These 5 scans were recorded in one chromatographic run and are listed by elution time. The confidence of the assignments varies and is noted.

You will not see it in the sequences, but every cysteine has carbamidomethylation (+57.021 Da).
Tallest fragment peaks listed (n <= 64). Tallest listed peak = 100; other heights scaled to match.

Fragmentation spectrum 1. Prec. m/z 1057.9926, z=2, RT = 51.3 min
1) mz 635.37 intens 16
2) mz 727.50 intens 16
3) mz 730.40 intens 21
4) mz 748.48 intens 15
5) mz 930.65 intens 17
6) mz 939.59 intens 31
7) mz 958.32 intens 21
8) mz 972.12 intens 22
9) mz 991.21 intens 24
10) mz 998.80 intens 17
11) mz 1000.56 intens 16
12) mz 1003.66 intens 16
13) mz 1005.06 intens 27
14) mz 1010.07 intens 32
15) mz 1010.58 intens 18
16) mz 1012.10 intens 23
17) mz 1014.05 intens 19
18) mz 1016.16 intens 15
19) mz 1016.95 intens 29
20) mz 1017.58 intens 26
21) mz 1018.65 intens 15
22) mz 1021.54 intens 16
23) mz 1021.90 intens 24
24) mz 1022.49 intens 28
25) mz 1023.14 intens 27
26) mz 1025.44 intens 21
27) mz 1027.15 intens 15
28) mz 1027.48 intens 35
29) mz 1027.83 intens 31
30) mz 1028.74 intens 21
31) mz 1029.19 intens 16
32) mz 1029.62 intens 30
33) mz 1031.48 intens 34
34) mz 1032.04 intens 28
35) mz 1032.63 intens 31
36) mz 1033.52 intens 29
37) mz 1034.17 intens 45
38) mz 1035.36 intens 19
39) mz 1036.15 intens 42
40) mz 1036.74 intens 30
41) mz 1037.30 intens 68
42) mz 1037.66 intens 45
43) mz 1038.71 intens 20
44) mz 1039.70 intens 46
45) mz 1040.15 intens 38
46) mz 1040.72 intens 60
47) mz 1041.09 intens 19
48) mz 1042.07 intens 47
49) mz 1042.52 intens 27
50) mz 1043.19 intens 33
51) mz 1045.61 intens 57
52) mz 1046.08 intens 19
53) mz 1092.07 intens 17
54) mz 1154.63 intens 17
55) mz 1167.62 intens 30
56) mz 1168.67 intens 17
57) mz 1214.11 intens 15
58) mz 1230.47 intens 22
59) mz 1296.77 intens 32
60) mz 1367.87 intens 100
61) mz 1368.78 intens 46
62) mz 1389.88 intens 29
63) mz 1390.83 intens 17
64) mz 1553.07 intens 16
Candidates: unknown

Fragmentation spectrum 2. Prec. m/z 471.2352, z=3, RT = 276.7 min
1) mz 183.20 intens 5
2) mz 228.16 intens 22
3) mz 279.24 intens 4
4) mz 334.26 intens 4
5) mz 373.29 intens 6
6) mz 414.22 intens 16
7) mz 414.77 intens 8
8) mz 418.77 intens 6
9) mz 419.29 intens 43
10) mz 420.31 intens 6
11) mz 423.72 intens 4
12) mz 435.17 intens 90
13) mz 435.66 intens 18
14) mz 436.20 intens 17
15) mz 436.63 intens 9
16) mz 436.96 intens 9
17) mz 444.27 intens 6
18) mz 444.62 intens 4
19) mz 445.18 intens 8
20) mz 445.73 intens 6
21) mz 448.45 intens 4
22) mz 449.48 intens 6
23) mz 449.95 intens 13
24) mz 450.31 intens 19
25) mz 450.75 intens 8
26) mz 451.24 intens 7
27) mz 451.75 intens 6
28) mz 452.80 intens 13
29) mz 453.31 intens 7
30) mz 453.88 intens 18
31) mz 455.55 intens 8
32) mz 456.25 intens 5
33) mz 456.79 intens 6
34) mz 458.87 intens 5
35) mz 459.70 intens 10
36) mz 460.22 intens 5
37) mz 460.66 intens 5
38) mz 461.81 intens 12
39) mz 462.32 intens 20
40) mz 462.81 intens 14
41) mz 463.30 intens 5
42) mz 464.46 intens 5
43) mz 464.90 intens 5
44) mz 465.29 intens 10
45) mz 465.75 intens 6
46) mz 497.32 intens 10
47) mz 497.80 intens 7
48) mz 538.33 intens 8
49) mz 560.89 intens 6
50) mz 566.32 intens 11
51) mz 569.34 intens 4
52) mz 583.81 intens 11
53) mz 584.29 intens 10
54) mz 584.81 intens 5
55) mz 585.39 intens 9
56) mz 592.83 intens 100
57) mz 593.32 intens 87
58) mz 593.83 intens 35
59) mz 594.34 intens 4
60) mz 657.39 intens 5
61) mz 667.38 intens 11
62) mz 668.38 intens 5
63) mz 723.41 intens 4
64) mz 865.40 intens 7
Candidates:
- VKPFICTM[Oxidation]PM[Oxidation]R 0.35
- VKPFICTM[Oxidation]P[Oxidation]MR 0.15
Labelled peaks under the best match: y9^2+ (592.83); y3 (419.29); b2 (228.16); y6^2+ (414.22); y7-H2O^2+ (461.81); y5 (667.38); y4 (566.32); prec-H2O^3+ (465.29); b8^2+ (497.32); y3 isotope (420.31); b6^2+ (373.29); y5 isotope (668.38); y5^2+ (334.26)

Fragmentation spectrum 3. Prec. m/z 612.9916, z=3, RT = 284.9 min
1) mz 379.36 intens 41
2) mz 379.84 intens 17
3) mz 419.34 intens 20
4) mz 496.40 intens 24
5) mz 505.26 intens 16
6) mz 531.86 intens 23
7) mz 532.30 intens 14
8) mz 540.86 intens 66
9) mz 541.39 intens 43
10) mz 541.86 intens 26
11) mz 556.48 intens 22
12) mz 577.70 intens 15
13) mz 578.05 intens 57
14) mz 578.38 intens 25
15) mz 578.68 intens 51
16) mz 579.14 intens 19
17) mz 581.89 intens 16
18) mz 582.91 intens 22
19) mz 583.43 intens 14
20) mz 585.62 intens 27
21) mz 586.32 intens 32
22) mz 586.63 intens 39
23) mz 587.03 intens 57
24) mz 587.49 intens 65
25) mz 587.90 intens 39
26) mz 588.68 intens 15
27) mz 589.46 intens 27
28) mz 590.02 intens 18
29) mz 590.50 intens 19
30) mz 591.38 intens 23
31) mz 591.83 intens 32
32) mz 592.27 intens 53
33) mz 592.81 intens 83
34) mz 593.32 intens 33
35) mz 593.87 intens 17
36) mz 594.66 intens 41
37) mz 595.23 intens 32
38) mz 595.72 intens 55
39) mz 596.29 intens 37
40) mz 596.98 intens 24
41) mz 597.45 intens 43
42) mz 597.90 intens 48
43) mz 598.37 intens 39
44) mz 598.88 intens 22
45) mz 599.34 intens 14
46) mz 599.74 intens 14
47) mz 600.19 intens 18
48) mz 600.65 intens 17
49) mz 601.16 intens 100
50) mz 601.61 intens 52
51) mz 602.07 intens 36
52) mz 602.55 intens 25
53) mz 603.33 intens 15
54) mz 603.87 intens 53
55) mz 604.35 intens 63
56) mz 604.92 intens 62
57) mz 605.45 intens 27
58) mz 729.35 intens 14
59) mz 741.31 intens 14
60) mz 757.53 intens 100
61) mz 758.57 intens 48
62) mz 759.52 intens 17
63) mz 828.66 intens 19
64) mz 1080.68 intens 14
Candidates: unknown

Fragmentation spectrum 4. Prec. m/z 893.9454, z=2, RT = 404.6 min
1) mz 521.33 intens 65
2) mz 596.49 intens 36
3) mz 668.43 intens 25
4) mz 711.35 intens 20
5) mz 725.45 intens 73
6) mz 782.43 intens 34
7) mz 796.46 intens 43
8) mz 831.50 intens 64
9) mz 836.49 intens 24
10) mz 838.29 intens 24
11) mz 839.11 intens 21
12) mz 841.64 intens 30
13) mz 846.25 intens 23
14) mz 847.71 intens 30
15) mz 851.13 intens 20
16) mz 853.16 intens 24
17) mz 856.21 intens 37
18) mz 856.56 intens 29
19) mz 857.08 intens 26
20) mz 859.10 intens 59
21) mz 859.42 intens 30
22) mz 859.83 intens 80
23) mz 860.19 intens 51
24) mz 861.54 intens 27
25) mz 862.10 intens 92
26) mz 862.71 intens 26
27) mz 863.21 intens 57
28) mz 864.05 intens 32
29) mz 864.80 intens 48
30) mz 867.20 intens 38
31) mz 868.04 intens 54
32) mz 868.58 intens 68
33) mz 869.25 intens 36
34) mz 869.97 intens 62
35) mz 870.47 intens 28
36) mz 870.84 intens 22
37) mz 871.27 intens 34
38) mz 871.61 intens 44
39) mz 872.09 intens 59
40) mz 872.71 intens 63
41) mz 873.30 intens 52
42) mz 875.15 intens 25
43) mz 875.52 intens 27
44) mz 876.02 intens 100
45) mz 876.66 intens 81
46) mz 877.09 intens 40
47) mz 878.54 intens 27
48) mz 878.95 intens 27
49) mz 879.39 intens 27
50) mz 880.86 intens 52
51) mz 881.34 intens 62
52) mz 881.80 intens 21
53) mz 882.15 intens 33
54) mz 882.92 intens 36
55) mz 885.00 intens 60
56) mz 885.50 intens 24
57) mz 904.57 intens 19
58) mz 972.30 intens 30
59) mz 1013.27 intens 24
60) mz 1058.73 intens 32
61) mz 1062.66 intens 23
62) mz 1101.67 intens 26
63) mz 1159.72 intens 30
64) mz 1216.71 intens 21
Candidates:
- ALSIDAGTYVAGFSNMR[Methyl] 0.35
Labelled peaks: y6 (725.45); y4 (521.33); prec-H2O^2+ (885.00); y7 (796.46); y9 (1058.73); y10 (1159.72); y8-NH3 (878.54); b12-H2O (1101.67); y5 (668.43); b11 (1062.66); y11 (1216.71); b8-H2O (711.35)

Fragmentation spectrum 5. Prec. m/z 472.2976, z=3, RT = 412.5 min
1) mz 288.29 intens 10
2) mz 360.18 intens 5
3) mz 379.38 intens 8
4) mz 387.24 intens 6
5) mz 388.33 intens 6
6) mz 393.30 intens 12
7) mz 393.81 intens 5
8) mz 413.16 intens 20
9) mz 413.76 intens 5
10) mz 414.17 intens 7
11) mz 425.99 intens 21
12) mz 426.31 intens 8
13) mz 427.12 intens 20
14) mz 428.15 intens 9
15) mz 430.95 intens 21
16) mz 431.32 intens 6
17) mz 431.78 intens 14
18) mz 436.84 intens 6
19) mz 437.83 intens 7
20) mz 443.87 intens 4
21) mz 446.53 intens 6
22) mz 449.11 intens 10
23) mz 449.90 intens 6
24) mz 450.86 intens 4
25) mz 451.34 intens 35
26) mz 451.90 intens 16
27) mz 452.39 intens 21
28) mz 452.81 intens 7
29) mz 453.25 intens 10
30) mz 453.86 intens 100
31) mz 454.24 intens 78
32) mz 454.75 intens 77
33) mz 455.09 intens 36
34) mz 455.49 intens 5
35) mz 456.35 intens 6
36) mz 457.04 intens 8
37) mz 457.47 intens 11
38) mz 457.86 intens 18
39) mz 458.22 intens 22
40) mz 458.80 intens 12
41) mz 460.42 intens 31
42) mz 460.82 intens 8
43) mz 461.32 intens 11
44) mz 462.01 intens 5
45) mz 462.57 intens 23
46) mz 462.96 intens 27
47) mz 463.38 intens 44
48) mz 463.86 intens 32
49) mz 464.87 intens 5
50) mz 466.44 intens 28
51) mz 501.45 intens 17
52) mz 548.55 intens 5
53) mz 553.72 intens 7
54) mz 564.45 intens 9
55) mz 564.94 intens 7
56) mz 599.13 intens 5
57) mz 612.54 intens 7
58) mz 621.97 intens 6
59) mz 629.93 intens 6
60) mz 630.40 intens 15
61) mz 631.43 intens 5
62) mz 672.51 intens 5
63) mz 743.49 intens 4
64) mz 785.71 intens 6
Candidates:
- GVLK[Methyl]IFLENVIR 0.35
Labelled peaks: prec-H2O^3+ (466.44); b8^2+ (458.22); y4 (501.45); y5 (630.40); b7^2+ (393.30); y2 (288.29); b10^2+ or y9-H2O^2+ (564.45); y10^2+ (629.93); y3 (387.24); y5 isotope (631.43); b6 (672.51); y6 (743.49)

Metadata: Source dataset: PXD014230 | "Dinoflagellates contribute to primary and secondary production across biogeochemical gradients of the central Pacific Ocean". Metaproteomic study of protist (especially dinoflagellate) metabolism along a meridional transect of the central Pacific Ocean spanning oligotrophic to equatorial upwelling waters. Particulate biomass was collected by large-volume in situ pumps at several stations and depths from 20 to 1,900 m. The sample: organism: marine plankton community; material: particulate biomass on filter; setting: 200 m depth; station: 5. Peptides were generated by digestion with trypsin. Source instrument: Orbitrap Fusion. Fragment masses are of low resolution, good to about 0.5 m/z.